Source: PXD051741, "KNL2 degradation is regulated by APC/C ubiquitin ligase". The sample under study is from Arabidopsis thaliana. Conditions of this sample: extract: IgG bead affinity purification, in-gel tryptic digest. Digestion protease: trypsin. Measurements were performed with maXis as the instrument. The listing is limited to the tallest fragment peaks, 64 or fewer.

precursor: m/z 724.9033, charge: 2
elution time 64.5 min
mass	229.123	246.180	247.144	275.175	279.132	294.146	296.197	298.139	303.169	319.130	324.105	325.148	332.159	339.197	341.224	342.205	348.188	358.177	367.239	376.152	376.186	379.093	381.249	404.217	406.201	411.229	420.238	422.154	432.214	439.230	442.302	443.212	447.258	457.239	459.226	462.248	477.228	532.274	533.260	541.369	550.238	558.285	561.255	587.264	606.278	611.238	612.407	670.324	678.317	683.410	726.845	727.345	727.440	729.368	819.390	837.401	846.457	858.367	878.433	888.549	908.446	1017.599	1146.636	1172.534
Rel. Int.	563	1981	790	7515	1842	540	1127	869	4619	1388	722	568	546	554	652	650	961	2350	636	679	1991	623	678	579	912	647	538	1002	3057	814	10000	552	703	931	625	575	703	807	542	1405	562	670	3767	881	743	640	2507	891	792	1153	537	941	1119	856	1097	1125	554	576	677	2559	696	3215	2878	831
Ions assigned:
y2+ 246.18
a2+ 275.18
internal VPV 296.20
b2+ 303.17
internal LAVP 381.25
a3+ 404.22
internal YEE 422.15
b3+ 432.21
y4+ 442.30
internal YLAV 447.26
a4+ 533.26
y5+ 541.37
b4+ 561.26
y6+ 612.41
b6-H2O+ 819.39
b6+ 837.40
y8+ 888.55
b7+ 908.45
y9+ 1017.60
y10+ 1146.64
Likeliest peptide: (+26)-IYEEYLAVPVVK, probable
Modified residues: an acetaldehyde adduct on the N-terminus | Precursor mass error: -2.9 ppm | Share of listed intensity explained: 58% | Cleavages seen: 7 of 11 | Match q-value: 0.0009 | Measured neutral mass: 1447.792 Da | Residues the ladder does not order: I1-Y2, Y5-L6, P9-V10, V11-K12